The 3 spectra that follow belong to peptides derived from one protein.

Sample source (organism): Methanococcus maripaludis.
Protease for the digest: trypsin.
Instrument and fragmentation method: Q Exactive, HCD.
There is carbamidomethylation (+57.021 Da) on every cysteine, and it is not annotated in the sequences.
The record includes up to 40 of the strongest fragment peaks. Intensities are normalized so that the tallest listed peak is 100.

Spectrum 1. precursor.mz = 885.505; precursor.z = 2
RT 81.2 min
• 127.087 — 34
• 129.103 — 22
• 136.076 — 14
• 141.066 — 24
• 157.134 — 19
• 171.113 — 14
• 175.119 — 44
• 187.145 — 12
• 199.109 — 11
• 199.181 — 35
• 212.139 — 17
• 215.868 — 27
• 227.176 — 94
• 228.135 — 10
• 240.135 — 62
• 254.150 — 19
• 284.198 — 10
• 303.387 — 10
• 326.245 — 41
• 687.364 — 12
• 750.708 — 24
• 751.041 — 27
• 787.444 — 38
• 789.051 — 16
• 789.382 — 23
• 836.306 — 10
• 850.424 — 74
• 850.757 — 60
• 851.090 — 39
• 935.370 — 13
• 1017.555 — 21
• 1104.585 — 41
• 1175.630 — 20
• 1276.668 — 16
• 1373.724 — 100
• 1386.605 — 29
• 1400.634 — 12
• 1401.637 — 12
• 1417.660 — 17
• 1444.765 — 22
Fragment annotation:
y1 +R: 175.119
y8: 787.444
y10 +MV: 1017.555
y11 +S: 1104.585
y12 +A: 1175.630
y13 +T: 1276.668
y14 +P: 1373.724
y14(2+): 687.364
y15 +A: 1444.765
b2 +LL: 227.176
b3 +V: 326.245
a2: 199.181
int. VA: 171.113
int. PT: 199.109
int. VQ: 228.135
int. LVA: 284.198
Top hit: LLVAPTASMVGAVQISGR
Confidence: 99%

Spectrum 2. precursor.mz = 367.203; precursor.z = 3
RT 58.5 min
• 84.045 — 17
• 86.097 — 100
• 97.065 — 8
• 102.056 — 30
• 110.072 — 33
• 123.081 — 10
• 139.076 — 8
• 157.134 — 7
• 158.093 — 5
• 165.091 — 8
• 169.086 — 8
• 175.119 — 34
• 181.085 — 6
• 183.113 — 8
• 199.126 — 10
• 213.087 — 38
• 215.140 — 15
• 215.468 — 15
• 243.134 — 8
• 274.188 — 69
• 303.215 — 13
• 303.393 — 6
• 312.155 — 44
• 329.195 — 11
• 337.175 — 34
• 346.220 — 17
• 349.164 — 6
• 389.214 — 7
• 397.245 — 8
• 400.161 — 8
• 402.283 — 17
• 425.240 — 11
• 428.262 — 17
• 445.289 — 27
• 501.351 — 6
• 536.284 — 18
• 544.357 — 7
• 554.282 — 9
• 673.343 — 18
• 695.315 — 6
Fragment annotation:
y1 +R: 175.119
y2 +V: 274.188
y3 +D: 389.214
y4 +F: 536.284
y5 +H: 673.343
y5(2+): 337.175
b2 +LE: 243.134
y1-NH3: 158.093
a2: 215.140
int. HFD: 400.161
E-H2O immonium: 84.045
L/I immonium: 86.097
E immonium: 102.056
H immonium: 110.072
Top hit: LEALHFDVR
Confidence: 99%

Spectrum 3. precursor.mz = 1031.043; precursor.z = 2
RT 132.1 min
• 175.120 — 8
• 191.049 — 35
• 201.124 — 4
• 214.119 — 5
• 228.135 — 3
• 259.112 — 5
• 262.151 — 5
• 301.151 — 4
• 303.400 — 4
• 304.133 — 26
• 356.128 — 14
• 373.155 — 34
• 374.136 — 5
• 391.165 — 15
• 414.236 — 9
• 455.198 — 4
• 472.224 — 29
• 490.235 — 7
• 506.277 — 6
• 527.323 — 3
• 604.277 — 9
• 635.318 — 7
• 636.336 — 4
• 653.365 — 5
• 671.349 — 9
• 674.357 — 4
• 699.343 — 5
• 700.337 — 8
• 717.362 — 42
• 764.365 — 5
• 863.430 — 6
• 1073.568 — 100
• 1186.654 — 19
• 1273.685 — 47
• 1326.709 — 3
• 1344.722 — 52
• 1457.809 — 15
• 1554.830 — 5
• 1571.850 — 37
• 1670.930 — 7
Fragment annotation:
y1 +R: 175.120
y2 +S: 262.151
y4 +MI: 506.277
y5 +E: 635.318
y6 +E: 764.365
y7 +V: 863.430
y9 +PI: 1073.568
y10 +L: 1186.654
y11 +S: 1273.685
y12 +A: 1344.722
y13 +L: 1457.809
y14 +N: 1571.850
y15 +V: 1670.930
b1 +(+43.01)-M(+15.99): 191.049
b2 +L: 304.133
b3 +S: 391.165
b4 +V: 490.235
b5 +N: 604.277
b6 +L: 717.362
y12-H2O: 1326.709
y14-NH3: 1554.830
b3-H2O: 373.155
b4-H2O: 472.224
b6-CH4SO: 653.365
b6-NH3: 700.337
int. LS: 201.124
int. VN: 214.119
int. NL: 228.135
int. SVN: 301.151
int. LSVN: 414.236
int. PIVEEM: 699.343
Top hit: (+43.01)-M(+15.99)LSVNLASLPIVEEMISR
Confidence: 90%

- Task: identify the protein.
  Methenyltetrahydromethanopterin cyclohydrolase (mch, Q6LY02).

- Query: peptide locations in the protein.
  MLSVNLASLPIVEEMISR (1-18), LLVAPTASMVGAVQISGR (168-185), LEALHFDVR (195-203).

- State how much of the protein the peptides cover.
  Coverage: 45 of 323 residues, 14%.